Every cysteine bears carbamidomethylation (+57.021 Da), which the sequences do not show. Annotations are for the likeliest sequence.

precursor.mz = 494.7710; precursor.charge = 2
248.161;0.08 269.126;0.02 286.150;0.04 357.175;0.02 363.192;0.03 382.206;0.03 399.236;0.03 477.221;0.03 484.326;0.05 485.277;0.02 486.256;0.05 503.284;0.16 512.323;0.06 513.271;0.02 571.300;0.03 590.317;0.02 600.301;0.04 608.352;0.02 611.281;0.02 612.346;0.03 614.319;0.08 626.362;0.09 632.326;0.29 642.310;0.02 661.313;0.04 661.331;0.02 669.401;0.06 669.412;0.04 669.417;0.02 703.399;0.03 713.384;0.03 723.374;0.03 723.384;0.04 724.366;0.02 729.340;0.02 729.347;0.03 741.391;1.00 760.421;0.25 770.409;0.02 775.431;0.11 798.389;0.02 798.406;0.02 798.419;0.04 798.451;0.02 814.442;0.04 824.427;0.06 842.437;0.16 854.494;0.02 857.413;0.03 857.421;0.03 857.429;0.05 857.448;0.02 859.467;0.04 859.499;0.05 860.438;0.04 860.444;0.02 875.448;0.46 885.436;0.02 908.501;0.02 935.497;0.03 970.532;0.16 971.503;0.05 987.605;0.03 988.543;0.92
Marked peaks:
248.16	y2
363.19	y3
590.32	y5
703.40	y6
859.50	y7
286.15	b2
399.24	b3
512.32	b4
626.36	b5
741.39	b6
842.44	b7
269.13	b2-NH3
382.21	b3-NH3
608.35	b5-H2O
723.37	b6-H2O
724.37	b6-NH3
824.43	b7-H2O
484.33	a4
814.44	a7
486.26	p-NH3++
988.54	p
Sequence: ERLINDTK
Confidence: 99%
PTMs: none | Calculated monoisotopic mass: 987.5349 Da | Precursor error: -7.5 ppm | Intensity explained: 52% | Precursor neutral mass: 987.527 Da

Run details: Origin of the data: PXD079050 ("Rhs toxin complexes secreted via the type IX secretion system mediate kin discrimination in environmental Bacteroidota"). Sample: Chryseobacterium nematophagum. Experimental condition: material: culture supernatant (secreted proteins); genotype: wild type; time: overnight culture; extract: TCA precipitation. Peptides were produced with trypsin as the protease. Tandem mass spectra were obtained on timsTOF HT.